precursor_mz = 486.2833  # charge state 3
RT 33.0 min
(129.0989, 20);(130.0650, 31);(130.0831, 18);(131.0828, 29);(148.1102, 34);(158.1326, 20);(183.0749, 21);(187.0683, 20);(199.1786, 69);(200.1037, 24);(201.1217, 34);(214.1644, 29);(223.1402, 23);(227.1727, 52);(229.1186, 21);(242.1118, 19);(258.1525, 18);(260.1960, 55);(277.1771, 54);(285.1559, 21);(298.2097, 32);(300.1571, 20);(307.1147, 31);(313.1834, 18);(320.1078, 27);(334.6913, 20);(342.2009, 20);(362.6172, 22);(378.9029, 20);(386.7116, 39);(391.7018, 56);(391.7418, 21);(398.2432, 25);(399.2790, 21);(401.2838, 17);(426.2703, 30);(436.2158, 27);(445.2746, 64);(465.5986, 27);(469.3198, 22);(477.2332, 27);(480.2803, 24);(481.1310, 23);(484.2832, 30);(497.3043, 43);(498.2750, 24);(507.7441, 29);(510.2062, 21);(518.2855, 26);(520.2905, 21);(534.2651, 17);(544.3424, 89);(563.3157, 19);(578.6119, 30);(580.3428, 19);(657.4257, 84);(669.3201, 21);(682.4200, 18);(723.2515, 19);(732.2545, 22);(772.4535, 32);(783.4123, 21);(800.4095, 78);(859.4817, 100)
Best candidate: ILAQATSDLVNAIK
Certainty: almost certain, 99%
Could also be: none found
Modified residues: none | Molecular formula: C64H113N17O21 | Protein match: Talin-1 (TLN1, Q9Y490) | Neutral mass: 1455.828 Da | Order not shown by the fragments: N11-A12, I13-K14
Fragment ions: y1-NH3 130.0831, a2 199.1786, y4²⁺ 223.1402, b2 227.1727, y2 260.1960, internal VNA 285.1559, b3 298.2097, internal LAQ 313.1834, b4 426.2703, y4 445.2746, parent-H2O³⁺ 480.2803, b5 497.3043, y5 544.3424, b6-H2O 580.3428, y6 657.4257, y7 772.4535, b8 800.4095, y8 859.4817

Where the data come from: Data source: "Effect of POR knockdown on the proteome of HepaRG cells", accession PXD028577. In terms of species, the sample is from Homo sapiens. Recorded for this sample: strain: HepaRG; material: differentiated HepaRG cells; genotype: vector control. The peptides result from digestion with trypsin. Tandem mass spectra were obtained on 6550 iFunnel Q-TOF LC/MS.